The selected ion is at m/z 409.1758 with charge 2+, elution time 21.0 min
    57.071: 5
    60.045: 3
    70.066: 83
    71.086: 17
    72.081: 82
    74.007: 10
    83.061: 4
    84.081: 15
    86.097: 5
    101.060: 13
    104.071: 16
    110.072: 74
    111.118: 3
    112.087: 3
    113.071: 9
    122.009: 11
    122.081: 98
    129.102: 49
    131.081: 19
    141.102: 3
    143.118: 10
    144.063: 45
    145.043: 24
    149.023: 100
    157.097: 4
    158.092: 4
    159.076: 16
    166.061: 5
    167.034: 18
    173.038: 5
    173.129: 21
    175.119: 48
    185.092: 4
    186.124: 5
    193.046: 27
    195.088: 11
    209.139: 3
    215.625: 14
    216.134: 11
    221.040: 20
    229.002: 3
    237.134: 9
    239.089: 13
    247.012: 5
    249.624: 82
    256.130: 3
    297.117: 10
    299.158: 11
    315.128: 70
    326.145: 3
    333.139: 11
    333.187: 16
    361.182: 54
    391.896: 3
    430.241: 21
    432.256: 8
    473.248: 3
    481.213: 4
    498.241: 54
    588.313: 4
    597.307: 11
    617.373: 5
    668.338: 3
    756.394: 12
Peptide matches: {"C(+45.99)AVHGER": "99%"}
Theoretical neutral mass: 816.3371 Da
Bonds covered: 5 of 6
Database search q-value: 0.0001
From protein: E3 ubiquitin-protein ligase TRIM21 (TRIM21, P19474)
Residues: 92-98
Residues whose order the peaks leave open: G5-E6
Identified fragments: 175.119 -> y1+, 361.182 -> y3+, 498.241 -> y4+, 249.624 -> y4++, 597.307 -> y5+, 299.158 -> y5++, 668.338 -> y6+, 221.040 -> b2+, 158.092 -> y1-NH3+, 481.213 -> y4-NH3+, 122.009 -> a1+, 193.046 -> a2+, 72.081 -> Imm-V, 110.072 -> Imm-H, 112.087 -> Imm-R-NH3

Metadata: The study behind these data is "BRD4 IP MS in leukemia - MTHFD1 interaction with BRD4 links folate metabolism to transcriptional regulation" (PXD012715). Taxonomy: Homo sapiens. Conditions of this sample: material: nuclear extract of leukemia cells; treatment: anti-BRD4 pull-down; extract: BRD4 immunopurification, on-bead digest. Proteolysis: trypsin. Peptides were fragmented with HCD and the spectra were recorded on Q Exactive.